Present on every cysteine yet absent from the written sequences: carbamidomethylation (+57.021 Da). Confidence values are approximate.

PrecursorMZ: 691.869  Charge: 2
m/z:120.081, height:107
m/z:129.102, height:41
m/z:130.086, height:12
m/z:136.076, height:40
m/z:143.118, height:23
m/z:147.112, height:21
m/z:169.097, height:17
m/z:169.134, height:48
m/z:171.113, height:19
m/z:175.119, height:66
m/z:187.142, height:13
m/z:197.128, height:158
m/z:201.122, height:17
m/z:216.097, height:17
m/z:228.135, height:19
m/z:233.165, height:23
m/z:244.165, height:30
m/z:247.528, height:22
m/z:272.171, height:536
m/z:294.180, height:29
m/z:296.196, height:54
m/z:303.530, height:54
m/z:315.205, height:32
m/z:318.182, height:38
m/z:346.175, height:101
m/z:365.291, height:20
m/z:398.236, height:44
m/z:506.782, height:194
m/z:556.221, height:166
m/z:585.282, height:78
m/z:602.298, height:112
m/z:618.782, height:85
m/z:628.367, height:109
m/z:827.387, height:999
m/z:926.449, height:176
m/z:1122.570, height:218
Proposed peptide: LFPVVPDVEDPR, probability 0.90
PTMs: none
Molecular formula: C64H99N15O19
Bonds covered: 5 of 11
Protein match: Magnesium-protoporphyrin IX monomethyl ester [oxidative] cyclase 1, chloroplastic (CRD1, Q9LD46)
Position in protein: 328-339
Organism: Chlamydomonas reinhardtii
Measured neutral mass: 1381.723 Da
Order taken from the database: L1-F2, P3-V4, P6-D10
Peak identities:
mz,ion
120.081,Imm-F
169.134,internal PV-CO
175.119,y1+
197.128,internal PV
233.165,a2+
272.171,y2+
296.196,internal PVV
556.221,internal PDVED
827.387,y7+
926.449,y8+
1122.570,y10+

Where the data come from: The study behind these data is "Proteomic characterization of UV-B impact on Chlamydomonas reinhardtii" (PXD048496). The sample is from Chlamydomonas reinhardtii. Protease used: trypsin. The experiment used Q Exactive HF as its mass spectrometer.